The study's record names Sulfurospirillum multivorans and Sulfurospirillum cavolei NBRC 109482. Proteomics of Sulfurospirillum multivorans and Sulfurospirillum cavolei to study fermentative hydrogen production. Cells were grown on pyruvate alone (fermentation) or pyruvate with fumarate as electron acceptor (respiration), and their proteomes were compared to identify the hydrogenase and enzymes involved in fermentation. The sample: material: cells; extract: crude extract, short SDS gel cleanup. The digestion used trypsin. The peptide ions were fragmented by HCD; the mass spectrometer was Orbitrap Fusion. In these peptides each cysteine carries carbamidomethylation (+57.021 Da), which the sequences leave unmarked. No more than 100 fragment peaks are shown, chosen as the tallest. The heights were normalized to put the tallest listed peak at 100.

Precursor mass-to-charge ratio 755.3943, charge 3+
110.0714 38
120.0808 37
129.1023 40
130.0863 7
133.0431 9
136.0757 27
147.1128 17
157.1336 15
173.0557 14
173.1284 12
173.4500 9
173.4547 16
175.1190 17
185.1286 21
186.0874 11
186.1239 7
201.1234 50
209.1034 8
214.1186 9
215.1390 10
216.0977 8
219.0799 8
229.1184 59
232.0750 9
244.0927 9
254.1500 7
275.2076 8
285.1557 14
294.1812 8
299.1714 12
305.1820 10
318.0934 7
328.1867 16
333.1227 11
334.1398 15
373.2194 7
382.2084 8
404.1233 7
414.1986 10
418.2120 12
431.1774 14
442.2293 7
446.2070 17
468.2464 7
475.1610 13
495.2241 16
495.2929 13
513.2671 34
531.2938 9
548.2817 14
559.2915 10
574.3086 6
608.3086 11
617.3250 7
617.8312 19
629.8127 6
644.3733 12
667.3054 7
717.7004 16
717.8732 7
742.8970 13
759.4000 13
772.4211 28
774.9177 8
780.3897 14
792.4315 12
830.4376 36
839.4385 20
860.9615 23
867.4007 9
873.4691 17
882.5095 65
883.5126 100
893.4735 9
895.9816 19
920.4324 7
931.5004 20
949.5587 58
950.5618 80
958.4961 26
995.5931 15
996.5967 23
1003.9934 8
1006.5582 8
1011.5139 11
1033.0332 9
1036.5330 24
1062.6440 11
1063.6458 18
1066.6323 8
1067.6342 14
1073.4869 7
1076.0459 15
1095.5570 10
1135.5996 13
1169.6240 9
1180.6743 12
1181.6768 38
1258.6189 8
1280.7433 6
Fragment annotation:
175.1190	y1 +R
531.2938	y4 +VQE
644.3733	y5 +L
759.4000	y6 +D
830.4376	y7 +A
958.4961	y8 +Q
1095.5570	y9 +H
548.2817	y9++
1258.6189	y10 +Y
629.8127	y10++
742.8970	y12++ +IL
792.4315	y13++ +V
860.9615	y14++ +H
1076.0459	y18++
717.7004	y18+++
201.1234	b2 +IS
431.1774	b4 +DD
780.3897	b7 +IHV
893.4735	b8 +I
1006.5582	b9 +L
1169.6240	b10 +Y
717.8732	b12++ +HQ
1036.5330	b18-H2O++
173.1284	a2
318.0934	internal SDD
110.0714	imm(H)
136.0757	imm(Y)
Possible peptides:
- ISDDIHVILYHQADLVQER [0.99]
Mods: none
Calculated mass: 2263.1597 Da
Share of listed intensity explained: 26%
Bond coverage: 15 of 18
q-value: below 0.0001
Organism: Sulfurospirillum multivorans
Measured neutral mass: 2263.161 Da
Residues whose order the peaks leave open: V16-E18
Another precursor seems to contribute: DLVNAIPYYAIKK/2 at m/z 754.43, with y1 147.1128, b2 229.1184, y2 275.2076, b3 328.1867, b4 442.2293, b5 513.2671, y7 882.5095, y8 995.5931, y9 1066.6323, y10 1180.6743